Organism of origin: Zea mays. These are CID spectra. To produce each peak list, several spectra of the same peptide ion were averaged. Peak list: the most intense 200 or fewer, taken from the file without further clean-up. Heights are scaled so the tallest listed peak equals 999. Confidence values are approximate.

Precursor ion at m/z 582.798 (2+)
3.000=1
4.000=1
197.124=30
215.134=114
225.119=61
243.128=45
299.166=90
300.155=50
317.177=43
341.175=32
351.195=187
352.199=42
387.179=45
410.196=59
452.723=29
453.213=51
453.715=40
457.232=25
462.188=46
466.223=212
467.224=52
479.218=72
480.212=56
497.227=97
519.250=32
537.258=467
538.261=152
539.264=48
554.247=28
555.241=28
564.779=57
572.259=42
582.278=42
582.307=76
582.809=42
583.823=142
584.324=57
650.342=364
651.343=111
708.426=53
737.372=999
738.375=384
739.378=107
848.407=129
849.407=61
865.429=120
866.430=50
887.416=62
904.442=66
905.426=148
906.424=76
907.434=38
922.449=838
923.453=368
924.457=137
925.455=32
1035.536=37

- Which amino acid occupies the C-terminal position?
  Lysine, symbol K.

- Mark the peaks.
  351.195 (y3+); 466.223 (y4+); 537.258 (y5+); 650.342 (y6+); 737.372 (y7+); 865.429 (y8+); 922.449 (y9+); 1035.536 (y10+); 243.128 (b2+); 519.250 (y5-H2O+); 848.407 (y8-NH3+); 904.442 (y9-H2O+); 905.426 (y9-NH3+); 452.723 (y9-H2O++); 453.213 (y9-NH3++); 225.119 (b2-H2O+); 410.196 (b4-H2O+); 497.227 (b5-H2O+); 215.134 (a2+); 299.166 (int(LGQ)); 300.155 (int(LAD)); 387.179 (int(SLAD)); 352.199 (y3+ isotope); 453.715 (y9-NH3++ isotope); 467.224 (y4+ isotope); 538.261 (y5+ isotope); 539.264 (y5+ 2nd isotope); 651.343 (y6+ isotope); 738.375 (y7+ isotope); 739.378 (y7+ 2nd isotope); 849.407 (y8-NH3+ isotope); 866.430 (y8+ isotope); 906.424 (y9-NH3+ isotope); 907.434 (y9-NH3+ 2nd isotope); 923.453 (y9+ isotope); 924.457 (y9+ 2nd isotope); 925.455 (y9+ 3rd isotope)

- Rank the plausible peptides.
    ELGQSLADFGK - almost certain, 99%